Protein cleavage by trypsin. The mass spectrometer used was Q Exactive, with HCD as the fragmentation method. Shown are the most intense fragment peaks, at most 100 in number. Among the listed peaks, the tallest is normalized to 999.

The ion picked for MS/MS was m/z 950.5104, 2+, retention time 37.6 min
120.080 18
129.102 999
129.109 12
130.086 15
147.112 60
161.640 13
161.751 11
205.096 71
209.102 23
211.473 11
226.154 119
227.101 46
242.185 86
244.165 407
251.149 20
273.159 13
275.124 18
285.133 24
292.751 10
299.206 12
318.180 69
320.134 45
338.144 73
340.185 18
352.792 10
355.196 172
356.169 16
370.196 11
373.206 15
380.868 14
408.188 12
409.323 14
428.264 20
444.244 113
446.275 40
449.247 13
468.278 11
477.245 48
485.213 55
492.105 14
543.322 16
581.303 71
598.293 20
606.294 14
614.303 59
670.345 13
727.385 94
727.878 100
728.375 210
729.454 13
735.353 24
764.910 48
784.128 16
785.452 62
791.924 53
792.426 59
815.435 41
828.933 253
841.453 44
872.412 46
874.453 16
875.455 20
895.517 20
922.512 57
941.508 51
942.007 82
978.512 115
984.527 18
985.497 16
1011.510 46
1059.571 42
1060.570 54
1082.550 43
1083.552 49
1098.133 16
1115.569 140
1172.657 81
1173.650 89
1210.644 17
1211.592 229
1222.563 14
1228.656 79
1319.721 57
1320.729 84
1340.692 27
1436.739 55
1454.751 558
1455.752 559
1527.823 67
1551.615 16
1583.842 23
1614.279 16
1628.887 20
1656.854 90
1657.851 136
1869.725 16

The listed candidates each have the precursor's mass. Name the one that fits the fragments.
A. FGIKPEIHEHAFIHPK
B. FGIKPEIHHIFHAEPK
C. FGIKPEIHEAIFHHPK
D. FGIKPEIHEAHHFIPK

Final answer: B, FGIKPEIHHIFHAEPK. b and y ions with a match: 16 for A, 25 for B, 16 for C and 16 for D.

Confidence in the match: strong, 90%
Fragment assignments: 120.080 F immonium, 129.102 y1-H2O, 130.086 y1-NH3, 147.112 y1, 205.096 b2, 209.102 int(HA), 226.154 y2-H2O, 227.101 int(PE), 242.185 int(IK), 244.165 y2, 251.149 int(IH), 275.124 int(HH), 285.133 int(FH), 299.206 int(GIK), 318.180 b3, 320.134 int(HAE-H2O), 338.144 int(HAE), 340.185 int(PEI), 355.196 y3-H2O, 356.169 int(FHA), 373.206 y3, 428.264 b4-H2O, 444.244 y4, 446.275 b4, 468.278 int(IKPE), 477.245 int(PEIH), 485.213 int(FHAE), 543.322 b5, 581.303 y5, 614.303 int(PEIHH), 670.345 y11-H2O^2+, 727.385 int(PEIHHI), 727.878 y12^2+, 728.375 y6, 785.452 b7, 791.924 y13^2+, 792.426 y13^2+ M+1, 828.933 b14^2+, 841.453 y7, 922.512 b8, 941.508 precursor-H2O^2+, 942.007 precursor-NH3^2+, 978.512 y8, 1059.571 b9, 1060.570 b9 M+1, 1115.569 y9, 1172.657 b10, 1173.650 b10 M+1, 1210.644 y10-H2O, 1228.656 y10, 1319.721 b11, 1320.729 b11 M+1, 1436.739 y12-H2O, 1454.751 y12, 1455.752 y12 M+1, 1527.823 b13, 1656.854 b14, 1657.851 b14 M+1